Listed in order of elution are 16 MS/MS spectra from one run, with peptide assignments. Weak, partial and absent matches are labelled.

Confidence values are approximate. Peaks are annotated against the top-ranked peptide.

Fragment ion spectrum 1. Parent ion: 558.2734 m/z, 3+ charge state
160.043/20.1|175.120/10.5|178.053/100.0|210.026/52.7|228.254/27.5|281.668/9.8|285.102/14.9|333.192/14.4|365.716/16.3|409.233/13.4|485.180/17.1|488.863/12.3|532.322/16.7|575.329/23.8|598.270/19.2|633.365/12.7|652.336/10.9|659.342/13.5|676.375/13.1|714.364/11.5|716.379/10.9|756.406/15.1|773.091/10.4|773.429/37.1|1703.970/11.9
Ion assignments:
175.120  y1 +R
333.192  y3 +TG
575.329  y5 +AK[Carbamyl]
676.375  y6 +T
773.429  y7 +P
659.342  y12++
285.102  b2 +M[Oxidation]H
485.180  b4 +AE
598.270  b5 +I
756.406  y7-NH3
Possible sequences: {"M[Oxidation]HAEITNSPTAK[Carbamyl]TGR": 0.80}

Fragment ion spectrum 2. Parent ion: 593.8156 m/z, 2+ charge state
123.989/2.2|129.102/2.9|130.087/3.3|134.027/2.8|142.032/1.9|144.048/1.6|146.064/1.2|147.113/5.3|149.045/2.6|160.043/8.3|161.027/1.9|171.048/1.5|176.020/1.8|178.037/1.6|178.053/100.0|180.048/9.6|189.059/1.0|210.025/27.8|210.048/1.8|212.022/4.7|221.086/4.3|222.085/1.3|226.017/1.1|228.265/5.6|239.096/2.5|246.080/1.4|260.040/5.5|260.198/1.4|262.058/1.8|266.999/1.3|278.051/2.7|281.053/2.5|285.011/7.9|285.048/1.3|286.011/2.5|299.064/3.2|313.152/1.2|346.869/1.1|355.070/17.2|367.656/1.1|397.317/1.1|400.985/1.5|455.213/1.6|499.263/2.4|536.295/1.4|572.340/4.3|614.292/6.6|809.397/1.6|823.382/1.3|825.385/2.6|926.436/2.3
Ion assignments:
147.113  y1 +K
260.198  y2 +I
572.340  y5 +PNT
499.263  b4
614.292  b5 +D
825.385  b7 +PN
926.436  b8 +T
129.102  y1-H2O
130.087  y1-NH3
Possible sequences: {"DLRNDPNTIK isolated at M+1": 0.85}
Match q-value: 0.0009

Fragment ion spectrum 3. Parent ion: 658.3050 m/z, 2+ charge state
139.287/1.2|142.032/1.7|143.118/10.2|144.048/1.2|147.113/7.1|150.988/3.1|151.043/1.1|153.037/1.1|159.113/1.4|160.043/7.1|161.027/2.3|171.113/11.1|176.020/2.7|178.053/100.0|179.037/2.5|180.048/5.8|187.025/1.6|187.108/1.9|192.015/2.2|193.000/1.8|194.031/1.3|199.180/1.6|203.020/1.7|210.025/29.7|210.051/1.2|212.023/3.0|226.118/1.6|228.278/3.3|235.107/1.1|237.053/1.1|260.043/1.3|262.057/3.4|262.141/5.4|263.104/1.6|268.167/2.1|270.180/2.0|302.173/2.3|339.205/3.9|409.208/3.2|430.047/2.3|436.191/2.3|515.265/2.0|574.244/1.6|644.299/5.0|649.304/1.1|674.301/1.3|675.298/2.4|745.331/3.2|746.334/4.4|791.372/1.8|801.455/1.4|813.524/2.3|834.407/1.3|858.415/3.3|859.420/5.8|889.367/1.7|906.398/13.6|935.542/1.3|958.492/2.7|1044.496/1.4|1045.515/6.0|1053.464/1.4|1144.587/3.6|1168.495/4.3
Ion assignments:
147.113  y1 +K
262.141  y2 +D
409.208  y3 +F
515.265  b5
644.299  b6 +E
791.372  b7 +F
906.398  b8 +D
1053.464  b9 +F
1168.495  b10 +D
889.367  b8-NH3
Possible sequences: {"RATGEEFDFDK isolated at M+1": 0.90}
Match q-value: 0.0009

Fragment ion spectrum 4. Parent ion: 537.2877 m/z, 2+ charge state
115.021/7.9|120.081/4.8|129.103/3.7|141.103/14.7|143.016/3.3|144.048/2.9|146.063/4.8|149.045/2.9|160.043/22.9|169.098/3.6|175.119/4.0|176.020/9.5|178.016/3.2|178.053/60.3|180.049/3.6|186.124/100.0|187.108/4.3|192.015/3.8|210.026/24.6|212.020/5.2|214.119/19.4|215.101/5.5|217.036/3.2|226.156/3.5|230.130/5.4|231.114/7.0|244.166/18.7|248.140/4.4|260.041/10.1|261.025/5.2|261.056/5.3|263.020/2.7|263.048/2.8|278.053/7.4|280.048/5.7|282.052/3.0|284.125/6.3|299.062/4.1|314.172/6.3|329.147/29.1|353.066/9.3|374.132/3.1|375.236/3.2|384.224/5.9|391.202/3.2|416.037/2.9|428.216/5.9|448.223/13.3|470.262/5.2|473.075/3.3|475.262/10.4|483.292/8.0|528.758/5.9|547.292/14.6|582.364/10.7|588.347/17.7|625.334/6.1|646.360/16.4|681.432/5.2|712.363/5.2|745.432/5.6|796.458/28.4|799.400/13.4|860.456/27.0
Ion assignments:
244.166  y2 +PK
391.202  y3 +M[Oxidation]
448.223  y4 +G
547.292  y5 +V
646.360  y6 +V
745.432  y7 +V
860.456  y8 +D
214.119  b2 +[Carbamidomethyl]-GV
329.147  b3 +D
428.216  b4 +V
129.103  y1-H2O
226.156  y2-H2O
384.224  y4-CH4SO
483.292  y5-CH4SO
582.364  y6-CH4SO
681.432  y7-CH4SO
796.458  y8-CH4SO
186.124  a2
314.172  internal VDV
Possible sequences: {"[Carbamidomethyl]-GVDVVVGM[Oxidation]PK": 0.70}

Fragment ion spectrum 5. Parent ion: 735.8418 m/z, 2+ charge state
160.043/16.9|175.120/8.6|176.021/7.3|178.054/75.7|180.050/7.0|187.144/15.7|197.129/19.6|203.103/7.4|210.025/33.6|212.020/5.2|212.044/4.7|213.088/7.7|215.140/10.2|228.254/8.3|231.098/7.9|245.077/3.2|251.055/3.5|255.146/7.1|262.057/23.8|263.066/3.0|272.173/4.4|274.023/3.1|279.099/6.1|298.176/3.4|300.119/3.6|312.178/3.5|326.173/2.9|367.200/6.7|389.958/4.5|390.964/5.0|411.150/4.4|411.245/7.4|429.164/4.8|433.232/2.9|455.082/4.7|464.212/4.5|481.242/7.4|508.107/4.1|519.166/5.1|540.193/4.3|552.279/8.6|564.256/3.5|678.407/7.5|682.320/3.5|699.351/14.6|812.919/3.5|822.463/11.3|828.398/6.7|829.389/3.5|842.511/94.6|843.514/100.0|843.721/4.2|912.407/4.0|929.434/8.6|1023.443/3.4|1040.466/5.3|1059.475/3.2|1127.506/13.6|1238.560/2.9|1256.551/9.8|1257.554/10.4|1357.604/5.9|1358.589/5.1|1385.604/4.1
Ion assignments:
367.200  y3 +GYK
481.242  y4 +N
552.279  y5 +A
699.351  y6 +F
828.398  y7 +E
929.434  y8 +T
1040.466  y9 +E[Dehydrated]
1127.506  y10 +S
564.256  y10++
1256.551  y11 +E
1357.604  y12 +T
215.140  b2 +IT
464.212  y4-NH3
682.320  y6-NH3
912.407  y8-NH3
1023.443  y9-NH3
197.129  b2-H2O
326.173  b3-H2O
187.144  a2
300.119  internal SE[Dehydrated]T
429.164  internal TESE[Dehydrated]
1257.554  y11 M+1
Possible sequences: {"ITESE[Dehydrated]TEFANGYK": 0.65, "ITES[Dehydrated]ETEFANGYK": 0.20}
Localization is not certain.

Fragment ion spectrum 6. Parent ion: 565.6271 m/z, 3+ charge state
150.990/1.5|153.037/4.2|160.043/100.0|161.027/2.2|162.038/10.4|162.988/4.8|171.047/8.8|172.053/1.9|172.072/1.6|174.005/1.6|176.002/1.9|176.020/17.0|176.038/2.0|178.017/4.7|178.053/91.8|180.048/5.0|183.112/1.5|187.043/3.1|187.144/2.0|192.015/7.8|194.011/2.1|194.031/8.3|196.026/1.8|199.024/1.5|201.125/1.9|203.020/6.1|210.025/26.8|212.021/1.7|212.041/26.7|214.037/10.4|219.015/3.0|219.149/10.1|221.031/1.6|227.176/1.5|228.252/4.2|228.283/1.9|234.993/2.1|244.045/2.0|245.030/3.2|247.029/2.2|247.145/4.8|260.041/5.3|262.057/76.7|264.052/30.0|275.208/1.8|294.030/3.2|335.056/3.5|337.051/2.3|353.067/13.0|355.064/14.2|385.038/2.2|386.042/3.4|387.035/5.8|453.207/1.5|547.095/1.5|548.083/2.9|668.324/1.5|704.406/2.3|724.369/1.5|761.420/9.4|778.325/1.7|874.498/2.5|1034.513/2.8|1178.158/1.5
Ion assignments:
275.208  y2 +KK
704.406  y7
761.420  y8 +G
874.498  y9 +L
1034.513  y10 +C[Carbamidomethyl]
724.369  y14++
247.145  b2 +VF
219.149  a2
Possible sequences: {"VFLNGEC[Carbamidomethyl]LGGGTDVKK isolated at M+1": 0.70}

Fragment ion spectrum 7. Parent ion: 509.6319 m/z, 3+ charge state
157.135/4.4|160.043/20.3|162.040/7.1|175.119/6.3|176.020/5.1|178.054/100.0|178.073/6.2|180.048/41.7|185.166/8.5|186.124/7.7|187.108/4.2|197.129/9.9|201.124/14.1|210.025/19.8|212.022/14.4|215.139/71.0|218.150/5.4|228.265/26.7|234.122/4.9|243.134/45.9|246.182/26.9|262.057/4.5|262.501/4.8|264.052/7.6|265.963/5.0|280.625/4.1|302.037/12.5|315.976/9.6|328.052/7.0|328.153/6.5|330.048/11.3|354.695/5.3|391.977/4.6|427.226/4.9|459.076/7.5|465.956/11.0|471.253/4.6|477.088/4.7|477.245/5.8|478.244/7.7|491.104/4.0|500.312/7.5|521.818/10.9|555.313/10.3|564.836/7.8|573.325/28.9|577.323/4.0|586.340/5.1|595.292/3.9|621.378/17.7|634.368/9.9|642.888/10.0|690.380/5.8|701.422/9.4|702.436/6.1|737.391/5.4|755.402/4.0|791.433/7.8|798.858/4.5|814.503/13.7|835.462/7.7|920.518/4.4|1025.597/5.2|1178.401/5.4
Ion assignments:
246.182  y2 +VK
573.325  y5 +PTE
701.422  y6 +K
521.818  y9++ +GK[Carbamidomethyl]V
586.340  y10++ +E
243.134  b2 +LE
555.313  y5-H2O
1025.597  y9-NH3
634.368  y11-NH3++
215.139  a2
328.153  internal PTE
Possible sequences: {"LELEGK[Carbamidomethyl]VKPTEVK": 0.60, "LELE[Carbamidomethyl]GKVKPTEVK": 0.05}
Localization is not certain.

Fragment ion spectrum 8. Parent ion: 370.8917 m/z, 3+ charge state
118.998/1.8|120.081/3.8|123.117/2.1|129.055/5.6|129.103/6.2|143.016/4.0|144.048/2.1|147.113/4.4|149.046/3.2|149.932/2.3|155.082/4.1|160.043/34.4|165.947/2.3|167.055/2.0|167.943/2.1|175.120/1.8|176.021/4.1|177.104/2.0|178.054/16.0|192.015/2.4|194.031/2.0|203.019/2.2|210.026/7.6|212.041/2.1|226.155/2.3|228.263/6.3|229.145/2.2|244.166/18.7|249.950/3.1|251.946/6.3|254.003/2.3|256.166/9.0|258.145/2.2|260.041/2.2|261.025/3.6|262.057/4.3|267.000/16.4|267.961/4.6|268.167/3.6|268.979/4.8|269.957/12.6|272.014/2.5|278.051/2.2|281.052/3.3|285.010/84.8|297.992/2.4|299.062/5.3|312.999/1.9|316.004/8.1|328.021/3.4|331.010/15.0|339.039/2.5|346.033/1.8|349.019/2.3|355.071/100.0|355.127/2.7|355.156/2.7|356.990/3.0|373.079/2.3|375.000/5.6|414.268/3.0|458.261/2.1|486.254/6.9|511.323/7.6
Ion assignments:
147.113  y1 +K
244.166  y2 +P
414.268  y4 +GL
511.323  y5 +P
256.166  y5++
258.145  b2 +KE
486.254  b4 +DL
129.103  y1-H2O
226.155  y2-H2O
355.156  b3-H2O
458.261  a4
Possible sequences: {"KEDLLPGLPK isolated at M+1": 0.80}

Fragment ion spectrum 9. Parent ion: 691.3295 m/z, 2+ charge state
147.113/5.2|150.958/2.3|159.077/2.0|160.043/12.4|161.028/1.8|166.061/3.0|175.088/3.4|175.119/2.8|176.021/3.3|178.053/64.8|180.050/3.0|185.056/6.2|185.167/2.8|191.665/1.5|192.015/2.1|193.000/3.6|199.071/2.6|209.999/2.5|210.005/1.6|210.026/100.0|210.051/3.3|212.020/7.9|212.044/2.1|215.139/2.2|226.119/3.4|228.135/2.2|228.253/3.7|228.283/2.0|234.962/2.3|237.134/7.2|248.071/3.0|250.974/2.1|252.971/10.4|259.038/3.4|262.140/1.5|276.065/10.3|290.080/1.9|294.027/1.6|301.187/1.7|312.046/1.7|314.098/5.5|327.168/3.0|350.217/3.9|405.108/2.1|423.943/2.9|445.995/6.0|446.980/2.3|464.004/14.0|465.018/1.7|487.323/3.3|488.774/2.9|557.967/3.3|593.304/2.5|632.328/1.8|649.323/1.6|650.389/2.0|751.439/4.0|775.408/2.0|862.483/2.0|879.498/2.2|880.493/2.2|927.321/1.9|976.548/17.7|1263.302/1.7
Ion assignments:
147.113  y1 +K
487.323  y5
650.389  y6 +Y
751.439  y7 +T
879.498  y8 +Q
976.548  y9 +P
488.774  y9++
276.065  b2 +DC[Carbamidomethyl]
405.108  b3 +E
248.071  a2
Possible sequences: {"DC[Carbamidomethyl]EPQTYGLGLK isolated at M+1": 0.90}
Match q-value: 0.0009

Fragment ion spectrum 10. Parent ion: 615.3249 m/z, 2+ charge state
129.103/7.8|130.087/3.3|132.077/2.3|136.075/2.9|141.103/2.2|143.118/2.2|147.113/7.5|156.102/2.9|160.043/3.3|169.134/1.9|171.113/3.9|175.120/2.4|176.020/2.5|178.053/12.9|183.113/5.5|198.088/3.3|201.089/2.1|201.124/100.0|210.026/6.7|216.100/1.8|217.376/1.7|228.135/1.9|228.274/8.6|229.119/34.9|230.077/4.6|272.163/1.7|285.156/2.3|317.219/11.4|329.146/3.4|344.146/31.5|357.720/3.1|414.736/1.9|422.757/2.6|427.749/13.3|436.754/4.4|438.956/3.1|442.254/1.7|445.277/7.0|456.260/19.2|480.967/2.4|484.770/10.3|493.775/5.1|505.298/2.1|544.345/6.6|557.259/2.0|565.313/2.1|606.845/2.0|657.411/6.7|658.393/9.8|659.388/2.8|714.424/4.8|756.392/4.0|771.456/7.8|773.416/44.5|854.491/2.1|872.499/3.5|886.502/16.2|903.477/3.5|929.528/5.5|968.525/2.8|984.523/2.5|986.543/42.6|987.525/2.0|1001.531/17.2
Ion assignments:
147.113  y1 +K
317.219  y3 +GL
445.277  y4 +Q
544.345  y5 +V
658.393  y6 +N
773.416  y7 +N[Deamidated]
886.502  y8 +I
1001.531  y9 +D
229.119  b2 +DL
344.146  b3 +D
129.103  y1-H2O
130.087  y1-NH3
756.392  y7-NH3
201.124  a2
143.118  internal GL-CO
171.113  internal GL
228.135  internal VQ
230.077  internal N[Deamidated]N
285.156  internal VQG
329.146  internal N[Deamidated]NV
Possible sequences: {"DLDIN[Deamidated]NVQGLK": 0.95, "DLDINN[Deamidated]VQGLK": 0.05}
Localization is not certain.
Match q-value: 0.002

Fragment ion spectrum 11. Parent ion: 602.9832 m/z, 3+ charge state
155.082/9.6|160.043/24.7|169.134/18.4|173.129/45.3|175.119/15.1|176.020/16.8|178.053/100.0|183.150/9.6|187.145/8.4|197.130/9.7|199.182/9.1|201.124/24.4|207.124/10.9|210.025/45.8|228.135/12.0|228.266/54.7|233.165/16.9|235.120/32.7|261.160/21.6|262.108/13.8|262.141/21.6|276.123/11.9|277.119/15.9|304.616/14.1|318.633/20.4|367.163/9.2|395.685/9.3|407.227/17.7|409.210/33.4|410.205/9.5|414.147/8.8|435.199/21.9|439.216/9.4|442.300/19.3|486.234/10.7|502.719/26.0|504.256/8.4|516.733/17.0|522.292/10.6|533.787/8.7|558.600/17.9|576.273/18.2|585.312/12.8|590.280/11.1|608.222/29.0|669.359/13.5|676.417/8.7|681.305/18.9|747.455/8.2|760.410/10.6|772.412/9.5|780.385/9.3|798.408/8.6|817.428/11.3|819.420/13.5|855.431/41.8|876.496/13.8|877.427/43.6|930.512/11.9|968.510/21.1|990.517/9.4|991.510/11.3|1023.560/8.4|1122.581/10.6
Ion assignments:
407.227  y3 +PYK
681.305  y5 +NC[Carbamidomethyl]
780.385  y6 +V
877.427  y7 +P
439.216  y7++
990.517  y8 +L
228.135  b2 +[Carbamidomethyl]-LG
817.428  b7
930.512  b8 +L
Possible sequences: {"[Carbamidomethyl]-LGPNHLQLPVNC[Carbamidomethyl]PYK": 0.35}

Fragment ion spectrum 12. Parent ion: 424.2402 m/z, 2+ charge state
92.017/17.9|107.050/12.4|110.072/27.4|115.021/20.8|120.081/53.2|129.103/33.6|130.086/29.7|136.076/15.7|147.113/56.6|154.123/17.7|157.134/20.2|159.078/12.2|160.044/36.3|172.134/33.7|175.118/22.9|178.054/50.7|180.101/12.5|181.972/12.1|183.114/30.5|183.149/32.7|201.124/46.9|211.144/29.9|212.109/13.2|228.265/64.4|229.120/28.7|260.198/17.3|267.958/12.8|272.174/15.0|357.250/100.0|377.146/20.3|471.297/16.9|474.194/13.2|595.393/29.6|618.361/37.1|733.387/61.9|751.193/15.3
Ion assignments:
147.113  y1 +K
260.198  y2 +L
357.250  y3 +P
471.297  y4 +N
618.361  y5 +F
733.387  y6 +D
229.120  b2 +LD
129.103  y1-H2O
130.086  y1-NH3
201.124  a2
183.149  internal PL-CO
211.144  internal PL
377.146  internal DFN
120.081  immonium F
Possible sequences: {"LDFNPLK isolated at M+1": 0.99}
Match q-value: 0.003

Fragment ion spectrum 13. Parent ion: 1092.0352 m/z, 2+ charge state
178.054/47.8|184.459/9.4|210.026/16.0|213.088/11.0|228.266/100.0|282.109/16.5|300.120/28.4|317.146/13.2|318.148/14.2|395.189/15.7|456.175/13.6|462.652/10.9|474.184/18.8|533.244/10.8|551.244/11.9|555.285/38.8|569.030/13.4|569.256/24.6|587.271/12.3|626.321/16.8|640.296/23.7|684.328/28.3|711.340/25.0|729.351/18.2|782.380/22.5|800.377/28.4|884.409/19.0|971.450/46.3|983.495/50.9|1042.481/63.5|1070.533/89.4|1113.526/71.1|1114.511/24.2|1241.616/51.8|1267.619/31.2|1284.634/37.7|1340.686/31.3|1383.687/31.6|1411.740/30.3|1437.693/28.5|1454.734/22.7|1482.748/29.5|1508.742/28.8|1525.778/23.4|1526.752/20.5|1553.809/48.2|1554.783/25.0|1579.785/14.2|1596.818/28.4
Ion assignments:
555.285  y5
684.328  y6 +E
884.409  y8 +AE
971.450  y9 +S
1042.481  y10 +A
1113.526  y11 +A
1284.634  y12 +K[Carbamyl]
1383.687  y13 +V
1454.734  y14 +A
1525.778  y15 +A
1596.818  y16 +A
474.184  b5
587.271  b6 +I
729.351  b8 +AA
800.377  b9 +A
1070.533  b11 +VK[Carbamyl]
1437.693  y14-NH3
1508.742  y15-NH3
1579.785  y16-NH3
456.175  b5-H2O
569.256  b6-H2O
640.296  b7-H2O
711.340  b8-H2O
782.380  b9-H2O
213.088  internal PD
282.109  internal SPD-H2O
300.120  internal SPD
Possible sequences: {"SSPDSIAAAVK[Carbamyl]AASAEEHDGVK": 0.90}
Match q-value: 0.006

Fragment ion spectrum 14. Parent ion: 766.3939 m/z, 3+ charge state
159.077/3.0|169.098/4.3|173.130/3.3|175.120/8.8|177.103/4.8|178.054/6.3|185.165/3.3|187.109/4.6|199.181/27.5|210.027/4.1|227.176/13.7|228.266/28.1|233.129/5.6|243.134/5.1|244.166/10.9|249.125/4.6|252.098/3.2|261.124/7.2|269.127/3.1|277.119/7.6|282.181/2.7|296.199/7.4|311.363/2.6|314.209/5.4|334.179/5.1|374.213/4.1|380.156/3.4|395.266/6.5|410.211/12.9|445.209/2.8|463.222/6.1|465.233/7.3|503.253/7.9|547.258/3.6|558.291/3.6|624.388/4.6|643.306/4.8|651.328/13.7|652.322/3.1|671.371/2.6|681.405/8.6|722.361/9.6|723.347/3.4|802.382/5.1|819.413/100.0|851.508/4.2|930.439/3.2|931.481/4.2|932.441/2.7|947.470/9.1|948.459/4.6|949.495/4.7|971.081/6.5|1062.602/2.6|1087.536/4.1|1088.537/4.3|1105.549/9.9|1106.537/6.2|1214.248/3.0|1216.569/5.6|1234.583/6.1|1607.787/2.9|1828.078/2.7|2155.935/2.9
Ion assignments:
175.120  y1 +R
651.328  y5
722.361  y6 +A
819.413  y7 +P
410.211  y7++
947.470  y8 +Q
1105.549  y10 +GT
1234.583  y11 +E
1607.787  y14 +PYL
227.176  b2 +II
314.209  b3 +S
949.495  b8
1062.602  b9 +L
547.258  y4-NH3
802.382  y7-NH3
930.439  y8-NH3
465.233  y8-H2O++
1087.536  y10-H2O
1216.569  y11-H2O
296.199  b3-H2O
395.266  b4-H2O
671.371  b6-H2O
199.181  a2
159.077  internal GT
169.098  internal PA
187.109  internal SV
233.129  internal PY-CO
243.134  internal LE
249.125  internal FE-CO
261.124  internal PY
277.119  internal FE
334.179  internal SVF
463.222  internal SVFE
503.253  internal EPYL
1088.537  y10-H2O M+1
Possible sequences: {"IISVFEPYLEGTQPASNFQR isolated at M+1": 0.99}
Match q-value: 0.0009

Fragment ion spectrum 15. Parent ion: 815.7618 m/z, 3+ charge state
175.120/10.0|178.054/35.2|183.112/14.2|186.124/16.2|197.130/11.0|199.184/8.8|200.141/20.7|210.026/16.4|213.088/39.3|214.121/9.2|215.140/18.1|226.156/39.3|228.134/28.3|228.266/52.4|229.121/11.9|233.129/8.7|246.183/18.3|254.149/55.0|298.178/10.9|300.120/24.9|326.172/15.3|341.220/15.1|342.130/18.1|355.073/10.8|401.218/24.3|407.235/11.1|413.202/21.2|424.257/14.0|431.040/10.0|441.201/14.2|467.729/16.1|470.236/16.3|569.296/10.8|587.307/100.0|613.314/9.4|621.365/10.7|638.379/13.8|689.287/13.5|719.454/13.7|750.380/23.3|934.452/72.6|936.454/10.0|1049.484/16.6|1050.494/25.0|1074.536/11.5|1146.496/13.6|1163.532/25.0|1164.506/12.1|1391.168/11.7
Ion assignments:
246.183  y2 +VK
587.307  y5 +PED
750.380  y6 +Y
934.452  y8 +PS
467.729  y8++
1049.484  y9 +D
1163.532  y10 +N
228.134  b2 +QV
341.220  b3 +L
569.296  y5-H2O
1146.496  y10-NH3
936.454  y17-NH3++
424.257  b4-H2O
638.379  b6-H2O
200.141  a2
300.120  internal SPD
326.172  internal PDL
342.130  internal PED
413.202  internal SPDL
441.201  internal PEDV
1050.494  y9 M+1
Possible sequences: {"QVLTLTVSPDLLNDPSYPEDVK isolated at M+2": 0.90}
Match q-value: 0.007
Protein match: alanine transaminase (LOC112461946, A0A6J1QML9)
Protein positions: 150-171

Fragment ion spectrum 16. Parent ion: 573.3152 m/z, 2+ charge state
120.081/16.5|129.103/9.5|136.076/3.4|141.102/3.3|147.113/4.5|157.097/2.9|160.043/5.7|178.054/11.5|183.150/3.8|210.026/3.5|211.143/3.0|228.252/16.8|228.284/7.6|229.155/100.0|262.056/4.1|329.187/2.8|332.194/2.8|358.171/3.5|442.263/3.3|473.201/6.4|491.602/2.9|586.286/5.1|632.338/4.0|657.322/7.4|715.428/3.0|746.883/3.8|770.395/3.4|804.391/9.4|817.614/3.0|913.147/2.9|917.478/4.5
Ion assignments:
229.155  y2 +PL
358.171  b4
473.201  b5 +D
586.286  b6 +I
657.322  b7 +A
804.391  b8 +F
917.478  b9 +L
211.143  y2-H2O
120.081  immonium F
Possible sequences: {"DGKGDIAFLPL": 0.99}
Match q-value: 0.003

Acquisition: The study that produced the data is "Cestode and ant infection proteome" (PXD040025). This sample is of Temnothorax nylanderi origin. Peptides were generated by digestion with trypsin. Fragment spectra were generated by HCD and measured on Q Exactive HF.